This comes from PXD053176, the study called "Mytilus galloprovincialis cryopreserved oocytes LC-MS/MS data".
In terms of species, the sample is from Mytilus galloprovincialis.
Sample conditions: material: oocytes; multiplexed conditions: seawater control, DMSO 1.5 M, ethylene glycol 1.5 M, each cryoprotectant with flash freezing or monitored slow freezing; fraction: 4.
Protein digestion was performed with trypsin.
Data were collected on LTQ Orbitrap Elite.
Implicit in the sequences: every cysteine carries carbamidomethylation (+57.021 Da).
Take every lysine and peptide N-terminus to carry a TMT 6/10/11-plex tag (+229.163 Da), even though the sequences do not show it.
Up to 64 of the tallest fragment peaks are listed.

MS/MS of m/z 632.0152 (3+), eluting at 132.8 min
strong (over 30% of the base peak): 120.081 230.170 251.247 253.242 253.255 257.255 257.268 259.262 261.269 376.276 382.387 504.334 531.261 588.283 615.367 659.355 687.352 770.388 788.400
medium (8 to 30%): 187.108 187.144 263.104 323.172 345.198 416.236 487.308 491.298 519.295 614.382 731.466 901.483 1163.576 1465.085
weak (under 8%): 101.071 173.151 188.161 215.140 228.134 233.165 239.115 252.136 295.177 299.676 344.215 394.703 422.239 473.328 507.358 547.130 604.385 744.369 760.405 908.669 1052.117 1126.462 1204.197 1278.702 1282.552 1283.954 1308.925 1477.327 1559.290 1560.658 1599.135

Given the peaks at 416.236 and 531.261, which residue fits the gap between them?
It works out to 115.025, which fits aspartate (D) (residue mass 115.027).

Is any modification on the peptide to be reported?
Negative.

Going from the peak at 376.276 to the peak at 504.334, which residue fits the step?
Difference 128.058, in line with glutamine (Q) (residue mass 128.059).

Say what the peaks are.
376.28 -> y1+; 504.33 -> y2+; 731.47 -> y4+; 345.20 -> b1+; 416.24 -> b2+; 531.26 -> b3+; 588.28 -> b4+; 687.35 -> b5+; 788.40 -> b6+; 901.48 -> b7+; 1163.58 -> b9+; 487.31 -> y2-NH3+; 614.38 -> y3-H2O+; 615.37 -> y3-NH3+; 770.39 -> b6-H2O+; 659.36 -> a5+; 760.41 -> a6+; 187.14 -> int TL-CO; 215.14 -> int TL; 228.13 -> int VQ; 263.10 -> int FD; 101.07 -> immonium Q; 120.08 -> immonium F; 230.17 -> whole tag

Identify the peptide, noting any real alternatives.
- DADGVTLFDVQQK - very high

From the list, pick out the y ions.
y1, y2 and y4.

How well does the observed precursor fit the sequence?
Expected m/z 632.0156; deviation -0.6 ppm.

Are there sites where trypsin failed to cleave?
No, none.